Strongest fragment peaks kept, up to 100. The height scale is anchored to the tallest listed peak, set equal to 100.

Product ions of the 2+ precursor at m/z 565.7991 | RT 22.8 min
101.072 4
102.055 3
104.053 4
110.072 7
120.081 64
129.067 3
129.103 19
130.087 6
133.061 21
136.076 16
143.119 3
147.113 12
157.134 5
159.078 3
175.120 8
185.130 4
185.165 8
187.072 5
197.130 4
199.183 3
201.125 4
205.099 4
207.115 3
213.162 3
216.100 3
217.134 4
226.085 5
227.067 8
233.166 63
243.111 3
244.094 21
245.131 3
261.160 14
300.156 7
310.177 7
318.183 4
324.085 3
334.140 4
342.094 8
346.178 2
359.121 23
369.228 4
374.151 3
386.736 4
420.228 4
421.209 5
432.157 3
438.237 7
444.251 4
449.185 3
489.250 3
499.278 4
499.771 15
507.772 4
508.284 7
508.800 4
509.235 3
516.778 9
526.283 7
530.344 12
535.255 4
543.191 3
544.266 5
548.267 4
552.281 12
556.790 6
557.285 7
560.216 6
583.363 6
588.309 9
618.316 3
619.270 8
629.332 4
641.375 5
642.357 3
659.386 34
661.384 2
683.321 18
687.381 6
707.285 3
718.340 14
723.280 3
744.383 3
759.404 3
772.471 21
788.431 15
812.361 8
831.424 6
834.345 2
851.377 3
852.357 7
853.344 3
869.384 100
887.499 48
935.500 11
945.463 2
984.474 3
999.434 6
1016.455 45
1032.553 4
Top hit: DQDIENRLK
Reliability: almost certain
Mods: none
Elemental formula: C46H79N15O18
Calculated mass: 1129.5728 Da
Precursor mass error: +9.6 ppm
Explained intensity: 30%
Backbone bonds with an ion: 6 of 8
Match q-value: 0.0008
From protein: ATP synthase subunit alpha (atpA, Q72E02)
Organism: Nitratidesulfovibrio vulgaris
Neutral mass: 1129.584 Da
Residues whose order the peaks leave open: N6-L8
Assignments:
101.072,Imm-Q
102.055,Imm-E
129.103,y(1)-H2O
130.087,y(1)-NH3
147.113,y(1)
216.100,a(2)
226.085,b(2)-H2O
227.067,b(2)-NH3
244.094,b(2)
342.094,b(3)-NH3
359.121,b(3)
386.736,y(6)²⁺
444.251,y(7)²⁺
499.278,y(8)-H2O²⁺
499.771,y(8)-NH3²⁺
508.284,y(8)²⁺
530.344,y(4)
556.790,precursor-H2O²⁺
557.285,precursor-NH3²⁺
641.375,y(5)-H2O
642.357,y(5)-NH3
659.386,y(5)
772.471,y(6)
887.499,y(7)
984.474,b(8)

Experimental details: The study's record names Nitratidesulfovibrio vulgaris str. Hildenborough and Methanococcus maripaludis S2. Experimental condition: material: whole cells; medium: CCMA medium, anaerobic, 37 °C; time: stationary phase. Proteins were cut into peptides with trypsin. Instrument and fragmentation method: Orbitrap Exploris 480, HCD.